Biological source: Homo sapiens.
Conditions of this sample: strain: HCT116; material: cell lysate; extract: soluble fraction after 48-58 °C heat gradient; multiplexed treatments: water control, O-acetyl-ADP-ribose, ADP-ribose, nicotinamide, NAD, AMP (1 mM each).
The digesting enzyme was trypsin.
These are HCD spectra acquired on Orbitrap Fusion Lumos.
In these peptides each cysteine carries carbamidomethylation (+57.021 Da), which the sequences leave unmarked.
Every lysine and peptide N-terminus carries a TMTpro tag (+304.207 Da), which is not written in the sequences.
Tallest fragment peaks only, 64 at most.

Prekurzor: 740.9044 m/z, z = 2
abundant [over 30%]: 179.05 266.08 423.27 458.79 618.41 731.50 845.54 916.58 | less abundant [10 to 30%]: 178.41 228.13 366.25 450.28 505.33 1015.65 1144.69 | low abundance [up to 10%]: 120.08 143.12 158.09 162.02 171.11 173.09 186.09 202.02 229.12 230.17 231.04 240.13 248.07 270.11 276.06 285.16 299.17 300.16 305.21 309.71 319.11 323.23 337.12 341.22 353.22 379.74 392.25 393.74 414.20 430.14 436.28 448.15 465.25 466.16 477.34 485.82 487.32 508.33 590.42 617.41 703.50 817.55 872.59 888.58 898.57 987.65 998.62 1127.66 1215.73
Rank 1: SLLINAVEASC
Conf.: very high, 99%
Molecular formula: C57[13C]7H110N14[15N]2O21S
Calculated monoisotopic mass: 1479.7928 Da
Precursor mass error: +1.0 ppm
Intensity explained: 74%
Bonds covered: 10 of 10
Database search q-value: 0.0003
Cleavage: one end was not made by the enzyme
Peaks accounted for: 618.41: b3, 916.58: b6, 731.50: b4, 266.08: y2, 179.05: y1, 845.54: b5, 505.33: b2, 1015.65: b7, 1144.69: b8, 228.13: int. IN, 337.12: y3, 392.25: b1, 248.07: y2-H2O, 229.12: int. VE, 319.11: y3-H2O, 590.42: a3, 888.58: a6, 300.16: int. AVE, 1215.73: b9, 703.50: a4, 285.16: int. NAV, 186.09: int. NA, 143.12: int. AV-CO, 158.09: int. NA-CO, 987.65: a7, 341.22: int. LIN, 299.17: int. INA, 487.32: b2-H2O, 998.62: b7-NH3, 466.16: y4, 305.21: cleaved tag, 414.20: int. NAVE, 817.55: a5, 1127.66: b8-NH3, 171.11: int. AV, 477.34: a2, 448.15: y4-H2O, 898.57: b6-H2O